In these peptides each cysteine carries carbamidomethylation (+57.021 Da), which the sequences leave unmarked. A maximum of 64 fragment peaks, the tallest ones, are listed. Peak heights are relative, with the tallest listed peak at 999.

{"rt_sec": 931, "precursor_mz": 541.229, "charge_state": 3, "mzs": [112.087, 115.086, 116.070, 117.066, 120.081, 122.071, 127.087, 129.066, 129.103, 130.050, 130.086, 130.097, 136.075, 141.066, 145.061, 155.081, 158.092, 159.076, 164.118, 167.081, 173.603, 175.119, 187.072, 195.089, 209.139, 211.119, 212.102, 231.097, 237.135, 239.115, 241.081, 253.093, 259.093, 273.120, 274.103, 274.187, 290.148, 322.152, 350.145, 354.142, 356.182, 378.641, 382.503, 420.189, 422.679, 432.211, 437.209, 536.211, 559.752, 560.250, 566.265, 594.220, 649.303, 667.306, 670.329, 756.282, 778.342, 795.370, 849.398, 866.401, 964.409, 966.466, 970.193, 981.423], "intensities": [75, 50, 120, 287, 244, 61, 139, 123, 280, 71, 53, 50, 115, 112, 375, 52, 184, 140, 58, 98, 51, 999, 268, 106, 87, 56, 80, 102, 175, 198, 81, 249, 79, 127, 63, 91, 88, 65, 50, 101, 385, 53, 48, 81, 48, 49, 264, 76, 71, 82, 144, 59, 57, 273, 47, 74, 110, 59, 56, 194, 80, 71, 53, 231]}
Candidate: SGEETHDAQTEFDR (99%)
Chemical formula: C65H96N20O29
Monoisotopic mass: 1620.6652 Da
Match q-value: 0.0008
Residues the ladder does not order: S1-G2, E4-T5
Explained peaks:
m/z 175.119: y1
m/z 145.061: b2
m/z 117.066: a2
m/z 667.306: y5
m/z 187.072: int. GE
m/z 437.209: y3
m/z 253.093: int. HD
m/z 120.081: immonium F
m/z 981.423: y8
m/z 239.115: int. TH
m/z 866.401: y7
m/z 158.092: y1-NH3
m/z 566.265: y4
m/z 159.076: int. GE-CO
m/z 273.120: y2-NH3
m/z 778.342: y6-NH3
m/z 231.097: int. ET
m/z 354.142: int. THD
m/z 290.148: y2
m/z 560.250: y9^2+ iso1
m/z 420.189: y3-NH3
m/z 241.081: int. EE-H2O
m/z 964.409: y8-NH3
m/z 259.093: int. EE
m/z 112.087: immonium R-NH3
m/z 756.282: b7
m/z 559.752: y9^2+
m/z 274.103: b3
m/z 795.370: y6
m/z 649.303: y5-H2O
m/z 211.119: int. TH-CO
m/z 378.641: b7^2+

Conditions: Digestion enzyme: trypsin. Note that fragmentation was by HCD.